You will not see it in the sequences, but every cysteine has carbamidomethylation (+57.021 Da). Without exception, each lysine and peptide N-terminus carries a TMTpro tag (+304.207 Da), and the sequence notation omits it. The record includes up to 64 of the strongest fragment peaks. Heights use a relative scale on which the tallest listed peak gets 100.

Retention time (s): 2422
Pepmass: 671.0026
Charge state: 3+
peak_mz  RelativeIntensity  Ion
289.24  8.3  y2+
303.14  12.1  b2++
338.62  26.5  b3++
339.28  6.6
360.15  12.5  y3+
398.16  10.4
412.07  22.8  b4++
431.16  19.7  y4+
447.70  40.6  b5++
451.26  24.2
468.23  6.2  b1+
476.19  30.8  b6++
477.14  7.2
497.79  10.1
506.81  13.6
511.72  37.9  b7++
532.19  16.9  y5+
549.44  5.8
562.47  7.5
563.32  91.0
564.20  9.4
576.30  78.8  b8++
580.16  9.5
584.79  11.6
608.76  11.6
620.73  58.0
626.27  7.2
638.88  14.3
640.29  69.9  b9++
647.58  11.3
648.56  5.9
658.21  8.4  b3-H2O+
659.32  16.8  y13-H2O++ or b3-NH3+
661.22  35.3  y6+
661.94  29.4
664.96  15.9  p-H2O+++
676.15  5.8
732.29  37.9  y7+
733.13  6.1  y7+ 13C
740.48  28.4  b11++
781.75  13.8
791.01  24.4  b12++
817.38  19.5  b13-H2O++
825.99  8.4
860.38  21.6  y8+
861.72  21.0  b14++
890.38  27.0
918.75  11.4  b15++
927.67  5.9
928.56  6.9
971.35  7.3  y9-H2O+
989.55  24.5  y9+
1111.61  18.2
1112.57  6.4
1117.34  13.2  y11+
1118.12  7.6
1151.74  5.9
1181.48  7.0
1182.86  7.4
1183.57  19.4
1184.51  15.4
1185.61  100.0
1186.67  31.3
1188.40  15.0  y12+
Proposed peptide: YHAFAGAEQAETAANR
Probability correct: 99%
Not ruled out: nothing close
Mods: only the fixed ones
Theoretical neutral mass: 2009.9880 Da
Explained intensity: 52%
Backbone bonds with an ion: 15 of 15
Cleavage: one end was not made by the enzyme
Stretches of unproven order: none

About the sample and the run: Taxon: Homo sapiens. The study asks how extracellular matrix remodelling in heart failure changes the RNA-binding protein hnRNPC, its localisation to the sarcomeric Z-disk, and alternative splicing. The proteomics part uses hnRNPC immunoprecipitation and TMT-labelled quantitative proteomics. enzyme=trypsin. These are CID spectra acquired on Orbitrap Fusion Lumos. Fragment m/z values are accurate only to about 0.5.